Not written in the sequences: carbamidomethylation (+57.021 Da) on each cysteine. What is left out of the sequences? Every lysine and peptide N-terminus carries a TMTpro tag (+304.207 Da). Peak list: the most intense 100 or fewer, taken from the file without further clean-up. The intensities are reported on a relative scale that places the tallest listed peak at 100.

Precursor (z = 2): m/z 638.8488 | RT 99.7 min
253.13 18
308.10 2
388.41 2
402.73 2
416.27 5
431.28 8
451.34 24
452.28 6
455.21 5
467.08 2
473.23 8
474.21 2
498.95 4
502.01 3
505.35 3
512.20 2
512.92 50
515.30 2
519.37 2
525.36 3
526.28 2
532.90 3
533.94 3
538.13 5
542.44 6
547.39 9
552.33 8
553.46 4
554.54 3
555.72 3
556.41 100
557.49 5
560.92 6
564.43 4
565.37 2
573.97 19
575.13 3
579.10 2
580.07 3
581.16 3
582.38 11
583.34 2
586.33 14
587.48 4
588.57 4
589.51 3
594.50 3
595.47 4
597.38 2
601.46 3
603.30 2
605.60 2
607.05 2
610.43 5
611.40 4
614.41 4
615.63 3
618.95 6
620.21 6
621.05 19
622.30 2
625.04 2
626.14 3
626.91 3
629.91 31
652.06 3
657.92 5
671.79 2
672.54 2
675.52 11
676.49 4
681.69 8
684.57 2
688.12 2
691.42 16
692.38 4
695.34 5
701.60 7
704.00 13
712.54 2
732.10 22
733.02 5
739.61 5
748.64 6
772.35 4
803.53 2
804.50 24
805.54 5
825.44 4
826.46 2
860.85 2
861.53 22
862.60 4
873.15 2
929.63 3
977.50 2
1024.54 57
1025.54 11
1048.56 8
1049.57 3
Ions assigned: 253.13 = y2 +SF, 416.27 = y3 +Y, 473.23 = y4 +G, 586.33 = y5 +I, 772.35 = y6 +W, 505.35 = b2 +SL, 691.42 = b3 +W, 804.50 = b4 +I, 861.53 = b5 +G, 1024.54 = b6 +Y, 455.21 = y4-18, 629.91 = precursor-18^2+, 474.21 = y4 M+1, 587.48 = y5 M+1, 692.38 = b3 M+1, 805.54 = b4 M+1, 862.60 = b5 M+1, 1025.54 = b6 M+1
Top candidate: SLWIGYSF
How sure: 0.98
Could also be: none
Modified residues: only the fixed ones
Theoretical neutral mass: 1275.6824 Da
Precursor mass error: +0.5 ppm
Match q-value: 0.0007
Termini: one end was not made by the enzyme

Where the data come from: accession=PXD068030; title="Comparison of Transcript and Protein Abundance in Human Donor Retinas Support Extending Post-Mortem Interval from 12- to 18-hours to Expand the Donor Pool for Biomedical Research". The biological material was derived from Homo sapiens. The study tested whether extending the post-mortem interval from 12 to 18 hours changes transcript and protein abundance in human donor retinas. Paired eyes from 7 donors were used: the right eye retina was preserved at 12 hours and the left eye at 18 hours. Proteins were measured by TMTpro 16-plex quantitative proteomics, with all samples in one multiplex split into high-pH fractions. Recorded for this sample: material: retina (macular punch inferior to fovea); mixed in multiplex: post-mortem interval 12 h and 18 h, 7 donors; fraction: high pH fraction 32% acetonitrile. Protein digestion was performed with trypsin. Setup: Orbitrap Eclipse, CID. Expect fragment mass errors of up to 0.5 m/z.